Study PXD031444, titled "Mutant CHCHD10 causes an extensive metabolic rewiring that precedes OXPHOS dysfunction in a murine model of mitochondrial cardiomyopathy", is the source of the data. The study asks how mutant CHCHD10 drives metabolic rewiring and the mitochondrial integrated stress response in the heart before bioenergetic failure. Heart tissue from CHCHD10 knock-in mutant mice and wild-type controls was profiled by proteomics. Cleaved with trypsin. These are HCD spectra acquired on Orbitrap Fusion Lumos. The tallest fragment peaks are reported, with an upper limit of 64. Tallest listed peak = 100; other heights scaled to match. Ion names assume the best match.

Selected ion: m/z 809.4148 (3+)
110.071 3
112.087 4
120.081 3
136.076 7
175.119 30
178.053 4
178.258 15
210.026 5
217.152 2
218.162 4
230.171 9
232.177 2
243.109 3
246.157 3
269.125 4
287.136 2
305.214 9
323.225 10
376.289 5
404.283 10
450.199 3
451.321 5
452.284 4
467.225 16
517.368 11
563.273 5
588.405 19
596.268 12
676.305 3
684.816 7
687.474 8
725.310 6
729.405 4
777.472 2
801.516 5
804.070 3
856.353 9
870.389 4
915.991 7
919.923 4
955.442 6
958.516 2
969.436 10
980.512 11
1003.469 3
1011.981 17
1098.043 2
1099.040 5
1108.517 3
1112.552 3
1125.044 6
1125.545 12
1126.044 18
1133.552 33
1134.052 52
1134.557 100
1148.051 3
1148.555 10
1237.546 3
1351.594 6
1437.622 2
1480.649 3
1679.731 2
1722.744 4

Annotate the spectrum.
y1 175.119, y3 467.225, y4 596.268, y5 725.310, y6 856.353, y7 969.436, y8 1125.545, y8 2+ 563.273, y10 2+ 684.816, y13 2+ 870.389, y14 2+ 919.923, y15 2+ 955.442, y16 2+ 1011.981, b1 404.283, b2 517.368, b3 588.405, b4 687.474, b5 801.516, b10 2+ 729.405, b13 2+ 915.991, b14 2+ 980.512, y2-NH3 287.136, y3-NH3 450.199, y8-NH3 1108.517, y9-NH3 1237.546, y10-NH3 1351.594, y10-NH3 2+ 676.305, y11-NH3 1480.649, y13-NH3 1722.744, y16-NH3 2+ 1003.469, a1 376.289, int. NQ 243.109, immonium R-NH3 112.087, immonium Y 136.076, intact tag 305.214

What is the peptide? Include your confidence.
[+304.2071]-VLAVNQENERLMEEYER
Estimated probability: 99%